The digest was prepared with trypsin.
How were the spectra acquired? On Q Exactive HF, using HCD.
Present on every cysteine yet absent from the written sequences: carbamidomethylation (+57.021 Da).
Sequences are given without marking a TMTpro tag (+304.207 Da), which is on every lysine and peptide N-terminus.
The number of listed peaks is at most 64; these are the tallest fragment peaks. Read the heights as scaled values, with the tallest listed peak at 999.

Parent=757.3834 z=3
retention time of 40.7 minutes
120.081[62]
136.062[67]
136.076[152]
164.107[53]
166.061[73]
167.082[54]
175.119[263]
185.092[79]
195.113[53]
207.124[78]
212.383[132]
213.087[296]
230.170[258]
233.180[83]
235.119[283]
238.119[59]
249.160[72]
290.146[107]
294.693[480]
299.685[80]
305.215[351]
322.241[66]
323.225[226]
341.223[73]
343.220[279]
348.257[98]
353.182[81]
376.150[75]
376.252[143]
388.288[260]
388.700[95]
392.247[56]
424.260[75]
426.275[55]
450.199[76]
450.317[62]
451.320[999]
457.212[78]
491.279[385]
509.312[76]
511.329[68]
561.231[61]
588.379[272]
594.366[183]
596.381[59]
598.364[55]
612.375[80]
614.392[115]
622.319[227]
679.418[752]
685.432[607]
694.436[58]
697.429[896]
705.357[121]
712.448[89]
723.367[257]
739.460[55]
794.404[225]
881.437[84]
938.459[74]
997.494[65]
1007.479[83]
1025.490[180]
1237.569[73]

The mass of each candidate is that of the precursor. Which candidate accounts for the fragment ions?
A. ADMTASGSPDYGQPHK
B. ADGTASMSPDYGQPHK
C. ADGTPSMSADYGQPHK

The answer is A. Matched b and y ions: 14 for A, 10 for B and 8 for C.

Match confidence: 0.99
Fragment annotation:
136.08 → imm. Y
167.08 → internal SP-H2O
185.09 → internal SP
207.12 → internal PH-CO
213.09 → internal PD
235.12 → internal PH
294.69 → y2^2+
305.22 → cleaved tag
343.22 → y3^2+
348.26 → a1
376.15 → internal PDY
376.25 → b1
451.32 → y1
491.28 → b2
561.23 → internal PDYGQ
588.38 → y2
622.32 → b3
685.43 → y3
705.36 → b4-H2O
723.37 → b4
794.40 → b5
881.44 → b6
938.46 → b7
997.49 → a8
1007.48 → b8-H2O
1025.49 → b8
1237.57 → b10